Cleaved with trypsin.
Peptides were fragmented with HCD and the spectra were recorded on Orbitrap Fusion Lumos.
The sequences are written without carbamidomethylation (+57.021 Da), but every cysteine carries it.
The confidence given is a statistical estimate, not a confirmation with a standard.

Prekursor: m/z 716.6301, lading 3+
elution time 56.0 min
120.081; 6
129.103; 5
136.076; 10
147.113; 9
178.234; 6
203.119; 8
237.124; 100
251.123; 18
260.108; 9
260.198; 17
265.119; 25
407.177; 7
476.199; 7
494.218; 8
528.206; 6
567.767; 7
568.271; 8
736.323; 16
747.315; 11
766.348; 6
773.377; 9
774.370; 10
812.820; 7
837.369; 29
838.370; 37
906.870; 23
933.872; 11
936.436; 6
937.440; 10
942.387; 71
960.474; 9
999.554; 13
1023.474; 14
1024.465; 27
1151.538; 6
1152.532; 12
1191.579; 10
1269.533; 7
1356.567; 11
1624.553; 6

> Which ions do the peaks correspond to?
129.103 [y(1)-H2O], 136.076 [imm. Y], 147.113 [y(1)], 237.124 [a(2)], 260.108 [int(AGM)], 260.198 [y(2)], 265.119 [b(2)], 747.315 [y(12)++], 766.348 [y(6)], 906.870 [y(15)++], 933.872 [y(16)-NH3++], 942.387 [y(16)++], 1269.533 [y(10)], 1356.567 [y(11)]

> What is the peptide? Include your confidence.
{"TYAGMMHSSCQQEMMDIK": "99%"}

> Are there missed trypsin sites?
Zero missed sites.

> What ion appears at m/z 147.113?
That peak, m/z 147.113, is y(1): the last residue (K), charge 1+.

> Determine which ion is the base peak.
The m/z 237.124 peak is a(2), meaning the first 2 residues (TY), charge 1+, minus CO.